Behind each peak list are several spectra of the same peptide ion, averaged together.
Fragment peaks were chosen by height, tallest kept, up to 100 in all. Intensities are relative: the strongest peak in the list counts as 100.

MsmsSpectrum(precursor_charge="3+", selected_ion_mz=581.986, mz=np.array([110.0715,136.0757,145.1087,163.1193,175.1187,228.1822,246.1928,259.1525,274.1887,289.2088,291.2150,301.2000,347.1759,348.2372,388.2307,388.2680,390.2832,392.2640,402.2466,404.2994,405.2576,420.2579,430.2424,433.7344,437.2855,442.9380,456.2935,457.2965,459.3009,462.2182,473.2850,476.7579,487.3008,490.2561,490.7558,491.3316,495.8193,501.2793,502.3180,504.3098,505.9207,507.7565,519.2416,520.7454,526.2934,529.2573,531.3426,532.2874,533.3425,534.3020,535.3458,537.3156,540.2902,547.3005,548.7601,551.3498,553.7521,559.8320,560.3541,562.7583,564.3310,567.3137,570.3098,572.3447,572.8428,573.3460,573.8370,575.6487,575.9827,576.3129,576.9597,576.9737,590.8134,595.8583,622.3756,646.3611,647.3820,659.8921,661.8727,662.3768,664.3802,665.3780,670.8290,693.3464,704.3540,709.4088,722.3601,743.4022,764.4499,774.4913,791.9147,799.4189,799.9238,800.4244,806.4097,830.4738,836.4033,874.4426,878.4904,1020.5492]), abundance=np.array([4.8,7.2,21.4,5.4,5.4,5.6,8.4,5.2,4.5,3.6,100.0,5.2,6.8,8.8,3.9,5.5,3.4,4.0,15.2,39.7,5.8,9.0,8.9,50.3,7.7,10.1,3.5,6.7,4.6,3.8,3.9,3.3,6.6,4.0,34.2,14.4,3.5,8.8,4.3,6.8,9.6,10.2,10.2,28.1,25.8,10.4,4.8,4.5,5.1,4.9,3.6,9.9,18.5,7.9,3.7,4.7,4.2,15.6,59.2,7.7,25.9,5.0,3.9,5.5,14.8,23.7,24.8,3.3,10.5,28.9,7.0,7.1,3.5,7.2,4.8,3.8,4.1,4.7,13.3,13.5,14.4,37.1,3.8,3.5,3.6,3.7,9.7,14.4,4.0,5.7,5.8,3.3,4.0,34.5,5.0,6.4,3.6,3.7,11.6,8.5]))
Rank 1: [+144.1021]-NYGK[+144.1021]DNVTC[+57.0215]IK[+144.1021] (99%)
Mods: an iTRAQ 4-plex tag on the N-terminus, an iTRAQ 4-plex tag on K4, carbamidomethylation on C9 and an iTRAQ 4-plex tag on K11
Intensity explained: 41%
Cleavages seen: 8 of 10
Peak identities:
291.2150  y1
404.2994  y2
564.3310  y3
665.3780  y4
764.4499  y5
878.4904  y6
661.8727  y9++
743.4022  y10++
259.1525  b1
433.7344  b5++
490.7558  b6++
540.2902  b7++
590.8134  b8++
670.8290  b9++
274.1887  y1-NH3
547.3005  y3-NH3
575.9827  prec-H2O+++
576.3129  prec-NH3+++
136.0757  immonium Y
145.1087  whole tag
662.3768  y9++ M+1

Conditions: The specimen is from Plasmodium falciparum. Dissociation method: HCD.